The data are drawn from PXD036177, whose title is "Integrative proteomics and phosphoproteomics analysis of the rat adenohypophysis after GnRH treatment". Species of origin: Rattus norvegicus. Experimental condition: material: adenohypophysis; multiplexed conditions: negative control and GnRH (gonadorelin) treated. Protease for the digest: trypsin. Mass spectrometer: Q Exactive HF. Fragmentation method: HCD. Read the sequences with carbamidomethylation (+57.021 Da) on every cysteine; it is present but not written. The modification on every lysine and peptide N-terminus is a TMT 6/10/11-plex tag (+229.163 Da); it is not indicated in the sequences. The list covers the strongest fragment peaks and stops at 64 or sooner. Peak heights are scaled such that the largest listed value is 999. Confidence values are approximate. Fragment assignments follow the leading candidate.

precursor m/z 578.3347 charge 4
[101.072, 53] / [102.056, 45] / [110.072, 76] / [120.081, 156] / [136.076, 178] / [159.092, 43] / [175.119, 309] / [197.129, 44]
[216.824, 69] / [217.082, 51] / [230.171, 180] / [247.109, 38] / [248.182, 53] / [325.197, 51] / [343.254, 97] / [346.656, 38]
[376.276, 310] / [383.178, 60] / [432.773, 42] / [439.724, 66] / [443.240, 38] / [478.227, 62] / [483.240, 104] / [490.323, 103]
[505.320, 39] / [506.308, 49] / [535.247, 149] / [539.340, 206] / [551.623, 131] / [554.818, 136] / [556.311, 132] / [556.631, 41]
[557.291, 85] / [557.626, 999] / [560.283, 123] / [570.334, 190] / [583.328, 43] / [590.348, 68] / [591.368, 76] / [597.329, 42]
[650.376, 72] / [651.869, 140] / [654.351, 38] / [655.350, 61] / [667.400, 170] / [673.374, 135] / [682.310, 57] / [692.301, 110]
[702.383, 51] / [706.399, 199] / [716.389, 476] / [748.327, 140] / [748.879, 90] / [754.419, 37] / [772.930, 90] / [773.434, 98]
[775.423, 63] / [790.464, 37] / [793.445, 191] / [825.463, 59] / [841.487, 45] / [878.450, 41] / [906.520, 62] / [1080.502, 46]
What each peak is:
376.28 → y1 +K
539.34 → y2 +Y
667.40 → y3 +Q
432.77 → b3^2+ +KYN
506.31 → b4^2+ +F
570.33 → b5^2+ +Q
651.87 → b6^2+ +Y
716.39 → b7^2+ +E
772.93 → b8^2+ +L
650.38 → y3-17
101.07 → imm. Q
102.06 → imm. E
120.08 → imm. F
136.08 → imm. Y
230.17 → intact tag
773.43 → b8^2+ 13C
Candidates, best first:
* KYNFQYELVQYK | 99%
Modified residues: only the fixed ones
Calculated mass: 2309.3028 Da
Error: +3.0 ppm
Bonds covered: 9 of 11
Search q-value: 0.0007
Residues the ladder does not order: K1-N3